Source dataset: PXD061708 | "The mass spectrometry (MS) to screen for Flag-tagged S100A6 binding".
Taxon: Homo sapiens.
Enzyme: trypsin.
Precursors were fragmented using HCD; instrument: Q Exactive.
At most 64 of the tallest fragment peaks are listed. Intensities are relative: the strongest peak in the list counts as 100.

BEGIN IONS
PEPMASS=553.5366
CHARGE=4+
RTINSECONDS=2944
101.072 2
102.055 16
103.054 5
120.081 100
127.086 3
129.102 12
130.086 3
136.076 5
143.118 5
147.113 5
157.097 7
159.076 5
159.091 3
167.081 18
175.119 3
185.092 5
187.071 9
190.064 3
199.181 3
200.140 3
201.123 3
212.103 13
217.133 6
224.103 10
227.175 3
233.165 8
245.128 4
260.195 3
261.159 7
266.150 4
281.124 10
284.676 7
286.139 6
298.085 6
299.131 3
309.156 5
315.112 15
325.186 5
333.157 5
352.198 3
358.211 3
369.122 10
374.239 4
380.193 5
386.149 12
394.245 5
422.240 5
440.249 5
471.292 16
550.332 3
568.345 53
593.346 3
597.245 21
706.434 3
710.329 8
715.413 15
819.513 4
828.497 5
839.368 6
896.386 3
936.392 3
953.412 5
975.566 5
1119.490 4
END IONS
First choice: [+57.0215]-C[+57.0215]PAPNLEGGPSVFIFPPNIK (about even, 50%)
Measured neutral mass: 2210.117 Da
Interpreted peaks: 120.08 = immonium F; 568.35 = y5; 597.25 = b5; 167.08 = int PS-H2O; 102.06 = immonium E; 471.29 = y4; 715.41 = y6; 315.11 = b2; 212.10 = int PN; 129.10 = y1-H2O; 386.15 = b3; 187.07 = int EG; 233.17 = int FI-CO; 710.33 = b6; 284.68 = y5 2+; 157.10 = int PS-CO; 261.16 = int FI; 839.37 = b7; 217.13 = int FP-CO; 309.16 = int PPN; 185.09 = int PS; 147.11 = y1; 975.57 = y8; 953.41 = b9; 422.24 = int PPNI; 159.08 = int EG-CO; 325.19 = int PNL; 828.50 = y7; 380.19 = int PAPN; 245.13 = int FP; 266.15 = int PAP; 374.24 = y3; 1119.49 = b11-H2O; 130.09 = y1-NH3; 260.20 = y2; 896.39 = b8; 358.21 = y6 2+; 190.06 = a1; 936.39 = b9-NH3